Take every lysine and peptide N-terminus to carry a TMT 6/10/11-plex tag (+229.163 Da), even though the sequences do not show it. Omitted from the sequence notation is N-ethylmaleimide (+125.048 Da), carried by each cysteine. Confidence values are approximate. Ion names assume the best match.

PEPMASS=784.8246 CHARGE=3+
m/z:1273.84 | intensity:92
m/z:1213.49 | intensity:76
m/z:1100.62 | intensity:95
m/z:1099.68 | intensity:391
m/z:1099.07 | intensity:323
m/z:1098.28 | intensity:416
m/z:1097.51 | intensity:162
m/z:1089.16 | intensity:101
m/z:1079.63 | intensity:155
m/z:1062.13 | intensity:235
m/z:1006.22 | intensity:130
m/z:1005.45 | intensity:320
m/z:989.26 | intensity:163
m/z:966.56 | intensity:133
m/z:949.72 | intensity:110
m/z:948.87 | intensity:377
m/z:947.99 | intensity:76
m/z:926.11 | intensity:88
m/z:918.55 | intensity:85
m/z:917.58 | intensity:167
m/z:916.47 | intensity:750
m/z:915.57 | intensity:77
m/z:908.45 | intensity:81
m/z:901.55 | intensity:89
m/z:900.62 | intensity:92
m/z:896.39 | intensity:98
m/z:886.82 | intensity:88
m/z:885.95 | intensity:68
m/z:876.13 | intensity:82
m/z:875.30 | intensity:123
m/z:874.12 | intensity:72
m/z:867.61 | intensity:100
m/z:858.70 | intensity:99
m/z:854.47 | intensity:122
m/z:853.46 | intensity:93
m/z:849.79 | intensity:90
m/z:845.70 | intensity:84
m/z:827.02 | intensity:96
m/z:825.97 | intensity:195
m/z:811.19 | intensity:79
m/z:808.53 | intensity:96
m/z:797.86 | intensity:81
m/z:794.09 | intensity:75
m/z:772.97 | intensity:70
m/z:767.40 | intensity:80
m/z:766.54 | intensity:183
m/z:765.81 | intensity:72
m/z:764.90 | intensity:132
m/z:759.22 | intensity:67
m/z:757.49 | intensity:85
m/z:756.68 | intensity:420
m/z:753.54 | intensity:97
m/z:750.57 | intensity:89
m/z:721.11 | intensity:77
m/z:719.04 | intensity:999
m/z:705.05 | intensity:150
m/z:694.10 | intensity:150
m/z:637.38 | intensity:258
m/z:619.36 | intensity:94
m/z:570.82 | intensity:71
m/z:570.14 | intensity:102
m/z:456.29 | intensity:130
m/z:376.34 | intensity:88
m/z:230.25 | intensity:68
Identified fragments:
| m/z | ion |
|---|---|
| 376.34 | y1 +K |
| 619.36 | y3 +NE |
| 916.47 | y6 +PSI |
| 1273.84 | y7 +K |
| 637.38 | y7^2 |
| 694.10 | y8^2 +I |
| 750.57 | y9^2 +L |
| 794.09 | y10^2 +S |
| 948.87 | y12^2 +FY |
| 1005.45 | y13^2 +I |
| 456.29 | b2 +II |
| 766.54 | b4 +FY |
| 853.46 | b5 +S |
| 966.56 | b6 +L |
| 1079.63 | b7 +I |
| 719.04 | b8^2 +K |
| 811.19 | b10^2 +PS |
| 867.61 | b11^2 +I |
| 989.26 | b13^2 +NE |
| 858.70 | b11-H2O^2 |
| 915.57 | b12-H2O^2 |
| 917.58 | y6 iso1 |
Assignment: IIFYSLIKPSINEK [confident]
PTMs: only the fixed ones
Chemical formula: C104[13C]12H189N20[15N]3O27
Theoretical neutral mass: 2351.4437 Da
Precursor error: +3.5 ppm
Explained intensity: 47%
Backbone bonds with an ion: 10 of 13
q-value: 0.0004
Taxon: Mus musculus

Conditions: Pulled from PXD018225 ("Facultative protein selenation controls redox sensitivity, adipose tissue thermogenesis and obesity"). The sample material stems from Mus musculus. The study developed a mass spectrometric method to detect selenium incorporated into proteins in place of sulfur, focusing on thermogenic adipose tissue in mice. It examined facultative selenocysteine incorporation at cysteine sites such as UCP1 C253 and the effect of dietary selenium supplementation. Digestion was done with trypsin. The mass spectrometer used was LTQ Orbitrap Velos, with CID as the fragmentation method. Expect fragment mass errors of up to 0.5 m/z.